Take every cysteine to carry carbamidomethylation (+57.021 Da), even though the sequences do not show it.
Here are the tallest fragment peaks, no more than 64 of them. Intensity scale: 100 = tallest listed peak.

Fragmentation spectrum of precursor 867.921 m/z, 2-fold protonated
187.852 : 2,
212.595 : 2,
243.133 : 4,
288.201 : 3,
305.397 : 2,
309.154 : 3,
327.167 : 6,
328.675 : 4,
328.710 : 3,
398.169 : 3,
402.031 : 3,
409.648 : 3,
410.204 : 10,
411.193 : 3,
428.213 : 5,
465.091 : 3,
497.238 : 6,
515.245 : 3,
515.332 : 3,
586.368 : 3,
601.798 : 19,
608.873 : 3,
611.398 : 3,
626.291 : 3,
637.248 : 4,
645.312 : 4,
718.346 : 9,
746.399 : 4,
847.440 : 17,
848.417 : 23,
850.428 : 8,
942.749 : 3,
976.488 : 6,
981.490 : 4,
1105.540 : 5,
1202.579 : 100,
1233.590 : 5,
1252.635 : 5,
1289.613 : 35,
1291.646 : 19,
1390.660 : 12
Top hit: GVSTTSPEETCAQVIR
Match probability: 99%
PTMs: only the fixed ones
Elemental formula: C70H119N21O28S
Calculated monoisotopic mass: 1733.8254 Da
Explained intensity: 62%
Bond coverage: 10 of 15
Protein: ATPase family AAA domain-containing protein 2 (ATAD2, Q6PL18)
Position in protein: 832-847
Peak identities:
187.852 : 2 "n/a",
212.595 : 2 "n/a",
243.133 : 4 "n/a",
288.201 : 3 "y2",
305.397 : 2 "n/a",
309.154 : 3 "n/a",
327.167 : 6 "b4-H2O",
328.675 : 4 "n/a",
328.710 : 3 "n/a",
398.169 : 3 "n/a",
402.031 : 3 "n/a",
409.648 : 3 "n/a",
410.204 : 10 "n/a",
411.193 : 3 "n/a",
428.213 : 5 "b5-H2O",
465.091 : 3 "n/a",
497.238 : 6 "n/a",
515.245 : 3 "b6-H2O",
515.332 : 3 "y4",
586.368 : 3 "y5",
601.798 : 19 "y10 2+",
608.873 : 3 "n/a",
611.398 : 3 "n/a",
626.291 : 3 "n/a",
637.248 : 4 "n/a",
645.312 : 4 "y11 2+",
718.346 : 9 "n/a",
746.399 : 4 "y6",
847.440 : 17 "y7",
848.417 : 23 "n/a",
850.428 : 8 "n/a",
942.749 : 3 "n/a",
976.488 : 6 "y8",
981.490 : 4 "n/a",
1105.540 : 5 "y9",
1202.579 : 100 "y10",
1233.590 : 5 "n/a",
1252.635 : 5 "n/a",
1289.613 : 35 "y11",
1291.646 : 19 "n/a",
1390.660 : 12 "y12"

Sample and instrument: The sample was obtained from Homo sapiens. The sample: run type: fraction series; material: cell lysate tryptic digest; method: 2D SCX-RP UHPLC-MS/MS, long gradients; fraction: SCX 10 mM salt step. Tandem mass spectra were obtained by HCD.